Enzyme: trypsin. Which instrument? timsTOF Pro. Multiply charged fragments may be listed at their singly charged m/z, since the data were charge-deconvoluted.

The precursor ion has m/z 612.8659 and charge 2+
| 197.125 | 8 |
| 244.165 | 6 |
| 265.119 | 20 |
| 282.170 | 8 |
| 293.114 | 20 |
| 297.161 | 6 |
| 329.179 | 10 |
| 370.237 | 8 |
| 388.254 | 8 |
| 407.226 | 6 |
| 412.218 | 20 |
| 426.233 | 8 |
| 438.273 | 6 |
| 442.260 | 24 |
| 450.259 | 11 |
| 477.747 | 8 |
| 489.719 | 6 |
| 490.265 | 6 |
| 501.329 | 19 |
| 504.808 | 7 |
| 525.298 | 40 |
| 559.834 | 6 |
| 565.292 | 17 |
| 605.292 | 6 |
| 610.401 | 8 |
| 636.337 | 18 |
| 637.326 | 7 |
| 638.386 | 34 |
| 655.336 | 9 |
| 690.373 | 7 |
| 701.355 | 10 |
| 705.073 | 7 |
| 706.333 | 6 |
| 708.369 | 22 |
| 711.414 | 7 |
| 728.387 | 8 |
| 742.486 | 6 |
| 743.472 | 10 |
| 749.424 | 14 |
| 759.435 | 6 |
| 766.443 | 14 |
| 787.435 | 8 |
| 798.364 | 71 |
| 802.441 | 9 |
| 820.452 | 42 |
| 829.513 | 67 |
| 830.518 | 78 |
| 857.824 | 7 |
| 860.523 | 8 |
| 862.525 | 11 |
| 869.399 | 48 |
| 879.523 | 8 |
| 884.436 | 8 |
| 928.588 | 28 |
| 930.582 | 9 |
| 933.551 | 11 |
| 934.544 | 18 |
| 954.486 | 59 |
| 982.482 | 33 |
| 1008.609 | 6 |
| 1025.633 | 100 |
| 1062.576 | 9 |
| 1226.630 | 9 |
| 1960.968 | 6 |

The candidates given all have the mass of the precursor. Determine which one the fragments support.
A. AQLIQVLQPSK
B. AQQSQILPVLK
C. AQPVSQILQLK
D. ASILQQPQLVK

(C)

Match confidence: secure
Ions assigned: 1025.633 = y9; 829.513 = y7; 820.452 = b8-NH3; 638.386 = int PVSQIL; 928.588 = y8; 412.218 = int QPVS; 388.254 = y3; 504.808 = y9-NH3^2+; 742.486 = y6; 1008.609 = y9-NH3; 297.161 = b3